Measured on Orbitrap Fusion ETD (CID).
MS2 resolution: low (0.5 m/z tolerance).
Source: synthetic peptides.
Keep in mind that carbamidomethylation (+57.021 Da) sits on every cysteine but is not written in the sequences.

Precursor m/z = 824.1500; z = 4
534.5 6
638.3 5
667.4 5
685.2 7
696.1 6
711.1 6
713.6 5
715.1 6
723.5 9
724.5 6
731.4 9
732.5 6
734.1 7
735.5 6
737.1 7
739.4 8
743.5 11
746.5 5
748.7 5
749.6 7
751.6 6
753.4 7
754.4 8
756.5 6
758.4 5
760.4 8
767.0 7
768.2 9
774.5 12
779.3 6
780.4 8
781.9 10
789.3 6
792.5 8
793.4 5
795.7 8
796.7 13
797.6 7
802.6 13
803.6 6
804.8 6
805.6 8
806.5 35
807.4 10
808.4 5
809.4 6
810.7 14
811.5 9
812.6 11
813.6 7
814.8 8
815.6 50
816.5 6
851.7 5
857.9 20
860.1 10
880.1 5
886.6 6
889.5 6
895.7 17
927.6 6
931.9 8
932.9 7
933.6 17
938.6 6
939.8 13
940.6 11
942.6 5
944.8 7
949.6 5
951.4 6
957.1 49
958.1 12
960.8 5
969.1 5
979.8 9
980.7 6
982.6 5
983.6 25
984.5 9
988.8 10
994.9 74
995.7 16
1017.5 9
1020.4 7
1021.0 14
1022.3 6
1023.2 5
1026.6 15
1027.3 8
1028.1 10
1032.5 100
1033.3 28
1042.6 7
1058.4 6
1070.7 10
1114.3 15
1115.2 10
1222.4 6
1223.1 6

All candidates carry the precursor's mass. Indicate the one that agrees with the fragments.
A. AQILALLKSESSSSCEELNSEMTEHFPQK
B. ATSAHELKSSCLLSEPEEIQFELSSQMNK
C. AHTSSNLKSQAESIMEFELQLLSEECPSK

A, that is, AQILALLKSESSSSCEELNSEMTEHFPQK. For the b and y ions, the match counts are 23 for A, 4 for B and 11 for C.

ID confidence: 99%
Annotation:
m/z 1032.5: y27 3+
m/z 994.9: y26 3+
m/z 957.1: y25 3+
m/z 983.6: y16 2+
m/z 857.9: y22 3+
m/z 895.7: y23 3+
m/z 1114.3: y19 2+
m/z 939.8: y15 2+
m/z 860.1: y14 2+
m/z 1070.7: y18 2+
m/z 723.5: b7
m/z 1017.5: y8
m/z 1027.3: y17 2+
m/z 938.6: b9